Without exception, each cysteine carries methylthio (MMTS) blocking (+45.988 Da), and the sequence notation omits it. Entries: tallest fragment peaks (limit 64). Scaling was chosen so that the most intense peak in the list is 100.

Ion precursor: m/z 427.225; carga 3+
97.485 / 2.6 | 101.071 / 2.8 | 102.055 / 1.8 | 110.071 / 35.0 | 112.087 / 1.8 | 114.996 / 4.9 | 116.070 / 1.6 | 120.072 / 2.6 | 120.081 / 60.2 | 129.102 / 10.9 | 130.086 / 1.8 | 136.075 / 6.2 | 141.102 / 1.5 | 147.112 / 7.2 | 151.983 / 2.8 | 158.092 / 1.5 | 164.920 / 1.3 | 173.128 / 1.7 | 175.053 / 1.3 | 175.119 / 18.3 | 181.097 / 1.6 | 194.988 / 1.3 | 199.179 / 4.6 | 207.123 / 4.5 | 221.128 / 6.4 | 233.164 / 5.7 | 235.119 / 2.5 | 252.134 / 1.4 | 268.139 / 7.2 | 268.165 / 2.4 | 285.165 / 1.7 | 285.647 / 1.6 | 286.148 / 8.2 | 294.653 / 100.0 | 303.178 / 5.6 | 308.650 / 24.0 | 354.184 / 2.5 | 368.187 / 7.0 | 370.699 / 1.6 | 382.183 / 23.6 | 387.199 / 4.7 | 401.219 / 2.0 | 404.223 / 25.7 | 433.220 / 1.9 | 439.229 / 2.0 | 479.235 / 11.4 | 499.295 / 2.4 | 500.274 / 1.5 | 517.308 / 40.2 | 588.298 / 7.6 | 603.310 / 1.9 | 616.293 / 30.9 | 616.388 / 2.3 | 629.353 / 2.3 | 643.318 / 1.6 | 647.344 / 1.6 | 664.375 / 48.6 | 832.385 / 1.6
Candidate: (pyro)-QRNPHFLTQR
Confidence: almost certain
Not ruled out: nothing close
Chemical formula: C56H86N20O15
Calculated mass: 1278.6582 Da
Bonds covered: 8 of 9
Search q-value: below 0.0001
Organism: Saccharomyces cerevisiae
Neutral mass: 1278.653 Da
Residues the ladder does not order: Q1-R2
Matched peaks: 101.071 [Q immonium], 110.071 [H immonium], 112.087 [R-17 immonium], 120.081 [F immonium], 158.092 [y1-17], 175.119 [y1], 207.123 [internal PH-28], 235.119 [internal PH], 268.139 [b2], 285.165 [y2-18], 286.148 [y2-17], 303.178 [y2], 308.650 [b5^2], 354.184 [a3], 382.183 [b3], 387.199 [y3-17], 401.219 [y6^2], 404.223 [y3], 479.235 [b4], 499.295 [y4-18], 517.308 [y4], 588.298 [a5], 616.293 [b5], 647.344 [y5-17], 664.375 [y5]

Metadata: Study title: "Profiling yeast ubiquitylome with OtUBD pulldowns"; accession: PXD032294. Derived from Saccharomyces cerevisiae. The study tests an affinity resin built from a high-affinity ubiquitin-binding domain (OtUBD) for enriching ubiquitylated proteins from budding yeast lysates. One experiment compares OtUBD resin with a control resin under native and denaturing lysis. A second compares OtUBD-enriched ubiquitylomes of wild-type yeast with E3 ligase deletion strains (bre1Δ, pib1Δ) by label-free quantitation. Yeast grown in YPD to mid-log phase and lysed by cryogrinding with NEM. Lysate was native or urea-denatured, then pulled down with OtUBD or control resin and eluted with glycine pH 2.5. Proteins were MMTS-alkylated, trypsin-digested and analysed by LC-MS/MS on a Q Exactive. Recorded for this sample: material: whole cell lysate, affinity pulldown eluate; medium: YPD; time: mid-exponential phase. Enzyme used for proteolysis: trypsin. Data were collected on Q Exactive.